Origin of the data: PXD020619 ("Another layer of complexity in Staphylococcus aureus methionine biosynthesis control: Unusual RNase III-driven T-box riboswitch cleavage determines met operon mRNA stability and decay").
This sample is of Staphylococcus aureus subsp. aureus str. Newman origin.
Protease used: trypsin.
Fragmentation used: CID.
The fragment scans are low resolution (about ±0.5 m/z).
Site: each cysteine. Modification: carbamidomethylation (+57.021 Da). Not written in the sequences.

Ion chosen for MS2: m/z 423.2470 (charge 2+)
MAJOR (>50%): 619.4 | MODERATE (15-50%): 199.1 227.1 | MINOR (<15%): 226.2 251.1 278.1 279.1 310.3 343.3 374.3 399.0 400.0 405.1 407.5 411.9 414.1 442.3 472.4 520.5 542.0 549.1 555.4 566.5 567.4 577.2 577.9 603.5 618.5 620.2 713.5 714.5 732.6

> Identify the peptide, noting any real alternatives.
LLFESTK(+8)
Est. probability: 98%

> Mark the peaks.
* 199.1 = a2
* 227.1 = b2
* 343.3 = y3
* 374.3 = b3
* 472.4 = y4
* 619.4 = y5
* 620.2 = y5 isotope
* 732.6 = y6

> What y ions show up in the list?
y3, y4, y5 and y6.